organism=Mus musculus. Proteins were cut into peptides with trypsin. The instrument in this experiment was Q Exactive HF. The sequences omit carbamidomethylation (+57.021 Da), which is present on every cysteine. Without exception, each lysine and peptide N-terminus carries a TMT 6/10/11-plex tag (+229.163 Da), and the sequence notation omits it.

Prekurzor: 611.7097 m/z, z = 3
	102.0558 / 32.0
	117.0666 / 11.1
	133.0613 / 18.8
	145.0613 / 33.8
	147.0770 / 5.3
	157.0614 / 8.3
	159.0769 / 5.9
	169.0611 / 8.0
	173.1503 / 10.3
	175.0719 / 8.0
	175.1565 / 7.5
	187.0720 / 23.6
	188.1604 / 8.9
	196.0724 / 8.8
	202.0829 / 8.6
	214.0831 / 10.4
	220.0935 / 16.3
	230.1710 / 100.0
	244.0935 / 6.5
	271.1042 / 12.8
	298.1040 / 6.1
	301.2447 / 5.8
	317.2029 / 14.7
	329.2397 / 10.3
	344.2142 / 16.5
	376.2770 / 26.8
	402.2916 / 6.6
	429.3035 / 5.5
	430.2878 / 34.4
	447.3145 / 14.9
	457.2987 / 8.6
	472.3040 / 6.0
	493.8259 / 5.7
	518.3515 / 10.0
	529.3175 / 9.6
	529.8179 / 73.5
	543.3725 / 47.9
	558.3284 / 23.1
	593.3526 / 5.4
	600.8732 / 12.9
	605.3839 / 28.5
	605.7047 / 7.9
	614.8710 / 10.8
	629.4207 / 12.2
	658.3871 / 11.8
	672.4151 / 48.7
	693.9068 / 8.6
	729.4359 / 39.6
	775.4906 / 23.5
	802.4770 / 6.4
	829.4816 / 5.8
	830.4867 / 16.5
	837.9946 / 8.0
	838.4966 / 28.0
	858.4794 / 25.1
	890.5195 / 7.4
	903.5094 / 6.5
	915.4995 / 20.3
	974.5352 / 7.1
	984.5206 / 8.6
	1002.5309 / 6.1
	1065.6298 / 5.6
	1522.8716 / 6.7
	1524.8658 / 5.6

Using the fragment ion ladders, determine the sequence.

The precursor's neutral mass is 1832.107 Da, given m/z 611.7097 and charge 3+.

For the y series, read from the C-terminus and start from water plus a proton (19.018):
y1 376.2770: +357.2592 = K(+229.16)
y2 447.3145: +71.0375 = A
y3 518.3515: +71.0370 = A
y4 605.3839: +87.0324 = S
y6 775.4906: +170.1067 = a gap, perhaps A + V, or G + L/I
y7 890.5195: +115.0289 = D
Step from the final y ion to the whole peptide (MH+): 942.60 = an open gap

From a start of one proton (1.007), the b ions read from the N-terminal end:
b1 344.2142: +343.2069 = N with the terminal +229.16
b2 457.2987: +113.0845 = L/I

Joining the ladders at b 457.2987 and y 890.5195: 486.30 = a gap, perhaps E + K(+229.16)

The steps fix NL(486.30 Da)D(170.1067 Da)SAAK, where a mass stands for residues that they leave open. Any L could be I.

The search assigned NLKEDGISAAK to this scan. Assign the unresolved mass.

Gap 486.30 -> K[TMT6plex]E (486.300)
Gap 170.1067 -> GI (170.106)
Its calculated mass is 1832.098 Da, and the precursor gives 1832.107.

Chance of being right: 99%
Ions assigned: immonium E (102.0558); intact tag (230.1710); b1 (344.2142); y1 (376.2770); a2 (429.3035); y2-NH3 (430.2878); y2 (447.3145); b2 (457.2987); b4++ (472.3040); y3 (518.3515); b5++ (529.8179); b6++ (558.3284); y4 (605.3839); precursor-H2O+++ (605.7047); b7++ (614.8710); b8++ (658.3871); b9++ (693.9068); y6 (775.4906); y7 (890.5195); y8-NH3 (1002.5309)